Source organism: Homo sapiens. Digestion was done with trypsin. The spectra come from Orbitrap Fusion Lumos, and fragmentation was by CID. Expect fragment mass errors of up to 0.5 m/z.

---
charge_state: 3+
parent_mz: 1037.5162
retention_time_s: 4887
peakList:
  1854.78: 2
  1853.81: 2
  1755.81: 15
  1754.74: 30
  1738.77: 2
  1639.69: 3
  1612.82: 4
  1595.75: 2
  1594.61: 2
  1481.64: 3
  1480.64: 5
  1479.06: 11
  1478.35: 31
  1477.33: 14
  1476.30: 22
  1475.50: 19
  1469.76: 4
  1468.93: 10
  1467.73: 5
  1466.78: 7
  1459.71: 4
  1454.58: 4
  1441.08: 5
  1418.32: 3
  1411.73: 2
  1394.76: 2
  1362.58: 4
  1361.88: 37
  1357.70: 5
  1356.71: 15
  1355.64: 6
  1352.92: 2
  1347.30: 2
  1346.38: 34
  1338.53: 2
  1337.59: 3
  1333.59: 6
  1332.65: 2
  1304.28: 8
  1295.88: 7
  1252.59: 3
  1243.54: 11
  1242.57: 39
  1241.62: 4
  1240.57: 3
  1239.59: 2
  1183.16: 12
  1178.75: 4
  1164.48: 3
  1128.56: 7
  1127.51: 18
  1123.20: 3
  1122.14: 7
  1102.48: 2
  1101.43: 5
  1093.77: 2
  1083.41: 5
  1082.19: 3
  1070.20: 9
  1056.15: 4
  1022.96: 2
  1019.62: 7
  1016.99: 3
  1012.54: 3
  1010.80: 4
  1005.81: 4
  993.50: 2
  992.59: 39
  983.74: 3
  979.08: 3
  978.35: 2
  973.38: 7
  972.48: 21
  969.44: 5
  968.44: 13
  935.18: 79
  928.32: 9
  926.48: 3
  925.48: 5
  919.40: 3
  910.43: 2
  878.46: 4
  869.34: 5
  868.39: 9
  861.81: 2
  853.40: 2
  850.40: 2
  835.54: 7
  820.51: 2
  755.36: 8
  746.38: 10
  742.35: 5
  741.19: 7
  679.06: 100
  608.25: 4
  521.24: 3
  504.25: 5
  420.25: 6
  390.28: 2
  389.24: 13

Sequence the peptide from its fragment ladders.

Taking the precursor at m/z 1037.5162 with its charge of 3+, we get a neutral mass of 3109.527 Da.

The y ladder begins at 19.018 (water plus a proton) and is read from the C-terminus:
y? 389.24: +370.22 = an unread stretch
y? 504.25: +115.01 = D
y? 746.38: +242.13 = maybe E + L/I, or N + Q; order not shown
y? 972.48: +226.10 = maybe E + P, or L/I + L/I; order not shown
y? 1101.43: +128.95 = E
y? 1356.71: +255.28 = maybe R + V; order not shown
Final y -> MH+: 1753.82 = an unread stretch

The b-ion series, read from the N-terminus, with a start of 1.007 (one proton):
b1 420.25: +419.24 = D with the terminal +304.21
b2 521.24: +100.99 = T
b3 608.25: +87.01 = S
b4 755.36: +147.11 = F
b5 868.39: +113.03 = L/I
b6 925.48: +57.09 = G
b7 1012.54: +87.06 = S
b8 1127.51: +114.97 = D
b9 1242.57: +115.06 = D
b10 1355.64: +113.07 = L/I
b? 1639.69: +284.05 = maybe F + H, or H + M(+15.99), or Q + R; order not shown
b? 1754.74: +115.05 = D
b? 1853.81: +99.07 = V

b 1853.81 plus y 1101.43 differs from the neutral mass plus two protons by 156.30 = R

Combined: [TMTpro]-DTSFLGSDDL[284.05]DVRE[226.10][242.13]D[370.22]. These steps give only the mass of each gap. Mass does not tell L from I, so L stands for either.

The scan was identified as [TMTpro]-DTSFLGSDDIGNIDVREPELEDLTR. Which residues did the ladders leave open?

Gap 284.05 -> GNI (284.148)
Gap 226.10 -> PE (226.095)
Gap 242.13 -> LE (242.127)
Gap 370.22 -> LTR (370.233)
Whole peptide: calculated 3109.538 Da, measured 3109.527.

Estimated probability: 99%
Fragment annotation:
389.24: y3
390.28: y3 iso1
420.25: b1
504.25: y4
521.24: b2
608.25: b3
679.06: y11 2+
746.38: y6
755.36: b4
820.51: b13 2+
868.39: b5
869.34: b5 iso1
925.48: b6
926.48: b6 iso1
935.18: y16 2+
972.48: y8
973.38: y8 iso1
992.59: y17 2+
1012.54: b7
1070.20: b17 2+
1101.43: y9
1102.48: y9 iso1
1122.14: y20 2+
1127.51: b8
1128.56: b8 iso1
1178.75: y21 2+
1183.16: b19 2+
1240.57: y10-NH3
1242.57: b9
1243.54: b9 iso1
1304.28: b21 2+
1346.38: y24 2+
1355.64: b10
1356.71: y11
1357.70: y11 iso1
1361.88: b22 2+
1418.32: b23 2+
1468.93: b24 2+
1639.69: b13
1754.74: b14
1853.81: b15
1854.78: b15 iso1